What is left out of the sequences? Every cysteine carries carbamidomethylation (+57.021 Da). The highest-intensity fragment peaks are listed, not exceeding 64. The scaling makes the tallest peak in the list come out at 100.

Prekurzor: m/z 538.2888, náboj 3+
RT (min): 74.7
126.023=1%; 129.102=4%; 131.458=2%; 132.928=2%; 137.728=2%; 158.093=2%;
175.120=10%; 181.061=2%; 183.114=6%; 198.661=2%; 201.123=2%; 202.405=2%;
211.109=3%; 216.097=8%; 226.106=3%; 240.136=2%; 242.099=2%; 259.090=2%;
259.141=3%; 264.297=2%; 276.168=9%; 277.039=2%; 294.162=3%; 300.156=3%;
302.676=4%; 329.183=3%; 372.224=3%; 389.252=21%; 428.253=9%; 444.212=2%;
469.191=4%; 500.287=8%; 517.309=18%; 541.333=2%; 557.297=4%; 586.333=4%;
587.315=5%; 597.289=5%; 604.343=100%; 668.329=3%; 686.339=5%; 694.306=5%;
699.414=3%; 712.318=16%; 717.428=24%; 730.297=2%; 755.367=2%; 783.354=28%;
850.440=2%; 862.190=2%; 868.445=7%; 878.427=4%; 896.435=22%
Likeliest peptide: [-17.0265]-QVEEKDALISQLTR
Match probability: 90%
Formula: C69H117N19O25; Mass error: -1.4 ppm; Bond coverage: 11 of 13; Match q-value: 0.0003; Observed mass: 1611.845 Da; Order taken from the database: Q1-V2
Peak labels:
y1-NH3	158.093
y1	175.120
a2	183.114
int(IS)	201.123
b2	211.109
int(SQ)	216.097
y2-NH3	259.141
y2	276.168
y5-NH3 2+	294.162
int(DAL)	300.156
y5 2+	302.676
int(ISQ)	329.183
y3-NH3	372.224
y3	389.252
int(KDAL)	428.253
int(EKDA)	444.212
b4	469.191
y4-NH3	500.287
y4	517.309
y5-H2O	586.333
y5-NH3	587.315
b5	597.289
y5	604.343
b6-H2O	694.306
y6-H2O	699.414
b6	712.318
y6	717.428
b7	783.354
a8	868.445
b8-H2O	878.427
b8	896.435

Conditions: Organisms in this study: Anolis carolinensis and Pogona vitticeps. Proteolysis: trypsin. Fragment spectra were generated by HCD and measured on Orbitrap Exploris 480.